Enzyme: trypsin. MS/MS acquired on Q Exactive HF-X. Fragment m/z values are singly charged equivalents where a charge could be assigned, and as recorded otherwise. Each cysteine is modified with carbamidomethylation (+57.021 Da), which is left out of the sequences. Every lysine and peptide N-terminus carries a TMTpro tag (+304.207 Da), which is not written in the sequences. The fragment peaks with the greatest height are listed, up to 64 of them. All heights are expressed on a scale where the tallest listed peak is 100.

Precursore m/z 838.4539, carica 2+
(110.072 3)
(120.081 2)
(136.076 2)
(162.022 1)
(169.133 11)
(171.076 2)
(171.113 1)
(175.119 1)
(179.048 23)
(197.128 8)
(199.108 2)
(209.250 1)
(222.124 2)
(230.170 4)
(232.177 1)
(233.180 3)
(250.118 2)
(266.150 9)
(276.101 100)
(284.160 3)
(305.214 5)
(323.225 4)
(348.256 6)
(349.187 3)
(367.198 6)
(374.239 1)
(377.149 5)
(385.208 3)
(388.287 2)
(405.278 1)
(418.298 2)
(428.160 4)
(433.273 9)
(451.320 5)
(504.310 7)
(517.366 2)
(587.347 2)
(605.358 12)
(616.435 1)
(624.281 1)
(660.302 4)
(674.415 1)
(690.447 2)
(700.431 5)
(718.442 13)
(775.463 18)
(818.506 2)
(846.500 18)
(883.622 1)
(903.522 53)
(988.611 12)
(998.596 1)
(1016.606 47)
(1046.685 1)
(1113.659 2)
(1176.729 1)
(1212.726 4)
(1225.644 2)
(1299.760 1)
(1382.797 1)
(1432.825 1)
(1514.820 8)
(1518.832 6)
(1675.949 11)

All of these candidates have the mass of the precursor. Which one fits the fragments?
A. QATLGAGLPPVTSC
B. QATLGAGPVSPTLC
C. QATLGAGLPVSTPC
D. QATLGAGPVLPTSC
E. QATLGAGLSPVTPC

C (QATLGAGLPVSTPC).

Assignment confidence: 99%
Peak annotations:
mz,ion
169.133,internal-PV-CO
171.113,internal-LG
179.048,y1
197.128,internal-PV
199.108,internal-TP
266.150,internal-PVS-H2O
276.101,y2
284.160,internal-PVS
305.214,tag ion
377.149,y3
385.208,internal-PVST
405.278,a1
433.273,b1
504.310,b2
587.347,b3-H2O
605.358,b3
660.302,y6
690.447,a4
700.431,b4-H2O
718.442,b4
775.463,b5
818.506,a6
846.500,b6
903.522,b7
988.611,a8
998.596,b8-H2O
1016.606,b8
1113.659,b9
1212.726,b10
1299.760,b11
1382.797,b12-H2O